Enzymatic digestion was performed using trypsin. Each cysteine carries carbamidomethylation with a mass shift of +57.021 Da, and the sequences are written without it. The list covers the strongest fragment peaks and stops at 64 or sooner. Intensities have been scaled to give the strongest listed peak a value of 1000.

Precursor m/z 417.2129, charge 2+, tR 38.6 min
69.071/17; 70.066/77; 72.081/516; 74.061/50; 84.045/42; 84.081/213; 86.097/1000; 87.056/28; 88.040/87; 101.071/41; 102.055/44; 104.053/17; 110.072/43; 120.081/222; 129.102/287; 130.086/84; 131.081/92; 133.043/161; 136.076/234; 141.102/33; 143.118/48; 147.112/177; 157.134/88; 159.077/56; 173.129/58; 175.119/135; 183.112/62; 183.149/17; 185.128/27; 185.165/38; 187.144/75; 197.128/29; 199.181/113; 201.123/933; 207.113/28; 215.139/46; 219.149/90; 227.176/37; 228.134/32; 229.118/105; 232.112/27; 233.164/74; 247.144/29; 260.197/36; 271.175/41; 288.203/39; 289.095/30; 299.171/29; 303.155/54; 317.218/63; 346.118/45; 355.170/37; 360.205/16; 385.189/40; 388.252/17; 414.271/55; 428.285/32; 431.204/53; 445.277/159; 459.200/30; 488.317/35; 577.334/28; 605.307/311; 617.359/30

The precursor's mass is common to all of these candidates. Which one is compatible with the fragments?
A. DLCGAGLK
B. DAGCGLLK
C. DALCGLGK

Answer: A

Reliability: 0.99
Peak identities: y1 = 147.11; y2 = 260.20; y3 = 317.22; y4 = 388.25; y5 = 445.28; y6 = 605.31; y6++ = 303.16; b2 = 229.12; y1-H2O = 129.10; y1-NH3 = 130.09; a1 = 88.04; a2 = 201.12; int(CGA) = 289.10; int(GAGL) = 299.17; int(CGAG) = 346.12; imm(K-NH3) = 84.08; imm(L/I) = 86.10; imm(C(cam)) = 133.04